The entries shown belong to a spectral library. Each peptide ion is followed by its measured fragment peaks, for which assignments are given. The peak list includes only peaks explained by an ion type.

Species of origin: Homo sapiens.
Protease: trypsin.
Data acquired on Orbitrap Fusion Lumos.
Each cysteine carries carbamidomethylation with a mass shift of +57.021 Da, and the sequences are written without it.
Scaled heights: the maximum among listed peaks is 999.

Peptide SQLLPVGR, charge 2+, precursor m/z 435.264
169.133 <29> internal PV-CO
175.119 <58> y(1)
188.103 <26> a(2)
197.128 <32> internal PV
198.087 <23> b(2)-H2O
199.071 <62> b(2)-NH3
199.180 <21> internal LL-CO
214.634 <54> y(4)++
215.114 <13> y(2)-NH3
216.098 <835> b(2)
227.175 <12> internal LL
232.140 <29> y(2)
254.150 <11> internal PVG
271.177 <21> y(5)++
311.171 <17> b(3)-H2O
312.155 <83> b(3)-NH3
329.182 <334> b(3)
331.208 <18> y(3)
410.251 <44> y(4)-H2O
411.235 <90> y(4)-NH3
428.262 <999> y(4)
442.266 <10> b(4)
524.320 <15> y(5)-NH3
541.346 <469> y(5)
654.430 <900> y(6)
765.462 <63> y(7)-NH3
Certainty: high

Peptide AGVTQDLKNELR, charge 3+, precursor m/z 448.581
101.071 <128> a(2)
129.066 <123> b(2)
175.119 <238> y(1)
228.134 <118> b(3)
270.192 <207> y(2)-H2O
288.202 <315> y(2)
345.139 <217> internal TQD
386.738 <170> y(6)++
444.255 <116> y(7)++
499.276 <120> y(8)-H2O++
499.768 <232> y(8)-NH3++
508.282 <155> y(8)++
531.288 <412> y(4)
558.804 <999> y(9)++
608.337 <259> y(10)++
636.849 <540> y(11)++
659.383 <335> y(5)
772.464 <312> y(6)
887.497 <649> y(7)
1015.554 <166> y(8)
Certainty: high

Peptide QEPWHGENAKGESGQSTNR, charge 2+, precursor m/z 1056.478
110.071 <36> Imm-H
175.119 <24> y(1)
230.113 <11> a(2)
240.098 <16> b(2)-H2O
256.144 <19> internal PW-CO
258.108 <18> b(2)
284.139 <20> internal PW
338.133 <11> b(3)-NH3
355.161 <13> b(3)
421.197 <29> internal PWH
477.241 <23> y(4)
523.230 <12> b(4)-H2O
607.259 <10> internal PWHGE
650.302 <12> a(5)
660.286 <16> b(5)-H2O
661.271 <45> b(5)-NH3
662.321 <21> y(6)
678.299 <26> b(5)
717.831 <16> y(14)++
718.300 <22> b(6)-NH3
749.352 <65> y(7)
777.356 <12> y(15)-H2O++
777.848 <25> y(15)-NH3++
786.359 <186> y(15)++
847.335 <25> b(7)-NH3
864.364 <11> b(7)
878.394 <19> y(8)
879.398 <29> y(16)++
918.923 <34> y(17)-H2O++
919.414 <67> y(17)-NH3++
927.926 <484> y(17)++
935.415 <140> y(9)
961.382 <23> b(8)-NH3
983.445 <21> y(18)-H2O++
992.449 <13> y(18)++
1032.416 <24> b(9)-NH3
1047.471 <376> precursor-H2O++
1047.964 <999> precursor-NH3++
1063.510 <63> y(10)
1134.548 <46> y(11)
1160.511 <34> b(10)-NH3
1231.559 <12> y(12)-NH3
1248.590 <60> y(12)
1346.572 <14> b(12)-NH3
1377.632 <32> y(13)
1416.647 <10> y(14)-H2O
1417.630 <22> y(14)-NH3
1434.653 <216> y(14)
1571.714 <55> y(15)
1854.850 <11> y(17)
Certainty: high

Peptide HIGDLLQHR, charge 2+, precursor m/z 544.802
101.071 <45> Imm-Q
110.071 <999> Imm-H
175.118 <49> y(1)
223.155 <587> a(2)
251.150 <693> b(2)
290.161 <44> b(3)-H2O
411.216 <94> y(7)-NH3++
536.290 <175> b(5)
820.438 <37> y(7)-H2O
821.426 <671> y(7)-NH3
838.452 <664> y(7)
934.510 <901> y(8)-NH3
951.539 <239> y(8)
Certainty: fairly high